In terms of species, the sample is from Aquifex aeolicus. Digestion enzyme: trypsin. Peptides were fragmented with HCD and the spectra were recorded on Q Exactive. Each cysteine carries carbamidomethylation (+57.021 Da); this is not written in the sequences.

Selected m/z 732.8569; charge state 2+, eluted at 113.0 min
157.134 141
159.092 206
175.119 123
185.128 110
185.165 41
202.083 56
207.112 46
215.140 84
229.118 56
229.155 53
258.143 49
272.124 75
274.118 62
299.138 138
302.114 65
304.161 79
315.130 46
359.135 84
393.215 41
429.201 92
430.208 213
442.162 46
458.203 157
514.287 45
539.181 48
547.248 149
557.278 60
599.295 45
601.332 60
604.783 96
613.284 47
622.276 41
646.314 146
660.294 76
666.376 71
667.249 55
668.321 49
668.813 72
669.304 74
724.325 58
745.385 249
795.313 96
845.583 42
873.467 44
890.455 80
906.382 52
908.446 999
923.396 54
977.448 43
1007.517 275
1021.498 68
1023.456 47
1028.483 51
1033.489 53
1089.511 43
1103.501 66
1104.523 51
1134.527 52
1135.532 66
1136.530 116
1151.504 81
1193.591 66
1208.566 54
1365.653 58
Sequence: VGDWVYVVNEER
Confidence: 0.99
Chemical formula: C66H97N17O21 | Monoisotopic mass: 1463.7045 Da | Error: -3.6 ppm | Explained intensity: 51% | Backbone bonds with an ion: 9 of 11 | From protein: Alanine racemase (alr, O67687) | Position in protein: 298-309 | Species: Aquifex aeolicus | Stretches of unproven order: G2-D3, N9-E10
What each peak is: 159.092 -> Imm-W, 175.119 -> y1, 272.124 -> b3, 274.118 -> internal DW-CO, 302.114 -> internal DW, 304.161 -> y2, 359.135 -> internal GDW, 430.208 -> a4, 458.203 -> b4, 547.248 -> y4, 557.278 -> b5, 646.314 -> y5, 745.385 -> y6, 908.446 -> y7, 1007.517 -> y8, 1193.591 -> y9, 1365.653 -> y11